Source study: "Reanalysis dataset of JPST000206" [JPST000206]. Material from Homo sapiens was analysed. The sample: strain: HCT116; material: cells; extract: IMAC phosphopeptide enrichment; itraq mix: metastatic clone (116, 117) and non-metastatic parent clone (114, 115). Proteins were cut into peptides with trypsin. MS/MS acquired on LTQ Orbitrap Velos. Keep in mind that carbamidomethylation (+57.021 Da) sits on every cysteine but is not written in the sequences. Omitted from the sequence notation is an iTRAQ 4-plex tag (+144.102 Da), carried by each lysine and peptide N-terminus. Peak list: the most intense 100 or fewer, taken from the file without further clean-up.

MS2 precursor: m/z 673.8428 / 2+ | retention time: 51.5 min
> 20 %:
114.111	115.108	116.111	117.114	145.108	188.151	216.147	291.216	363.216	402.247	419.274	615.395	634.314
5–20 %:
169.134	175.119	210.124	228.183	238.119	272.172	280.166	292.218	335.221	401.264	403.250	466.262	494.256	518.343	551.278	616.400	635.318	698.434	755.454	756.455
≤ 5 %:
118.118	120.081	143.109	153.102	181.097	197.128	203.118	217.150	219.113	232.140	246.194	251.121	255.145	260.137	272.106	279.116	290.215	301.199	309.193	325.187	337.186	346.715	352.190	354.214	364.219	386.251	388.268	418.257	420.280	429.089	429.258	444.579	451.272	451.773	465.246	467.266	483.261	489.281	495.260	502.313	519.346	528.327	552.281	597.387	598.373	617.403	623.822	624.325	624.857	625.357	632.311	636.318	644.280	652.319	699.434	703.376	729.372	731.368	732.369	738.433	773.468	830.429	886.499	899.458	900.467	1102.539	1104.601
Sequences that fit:
* AFMGT[Phospho]PVQK 0.99
PTMs: phosphorylation on T5
Elemental formula: C52[13C]6H96N13[15N]2O17PS
Theoretical neutral mass: 1345.6709 Da
Error: +0.1 ppm
Share of listed intensity explained: 86%
Source protein: Proliferation marker protein Ki-67 (MKI67, P46013)
Species: Homo sapiens
Labelled peaks:
291.216,y1
419.274,y2
518.343,y3
615.395,y4
216.147,b1
363.216,b2
494.256,b3
551.278,b4
401.264,y2-H2O
402.247,y2-NH3
597.387,y4-H2O
598.373,y4-NH3
698.434,y5-H3PO4
755.454,y6-H3PO4
886.499,y7-H3PO4
634.314,b5-H3PO4
731.368,b6-H3PO4
830.429,b7-H3PO4
188.151,a1
335.221,a2
466.262,a3
624.857,p-H3PO4++
169.134,PV-CO internal
197.128,PV internal
251.121,FM-CO internal
279.116,FM internal
325.187,PVQ internal
120.081,immonium F
145.108,cleaved tag
114.111,tag reporter
115.108,tag reporter
116.111,tag reporter
117.114,tag reporter
118.118,tag reporter M+1
217.150,b1 M+1
292.218,y1 M+1
364.219,b2 M+1
403.250,y2-NH3 M+1
420.280,y2 M+1
467.266,a3 M+1
495.260,b3 M+1
519.346,y3 M+1
552.281,b4 M+1
616.400,y4 M+1
617.403,y4 M+2
625.357,p-H3PO4++ M+1
635.318,b5-H3PO4 M+1
636.318,b5-H3PO4 M+2
699.434,y5-H3PO4 M+1
732.369,b6-H3PO4 M+1
756.455,y6-H3PO4 M+1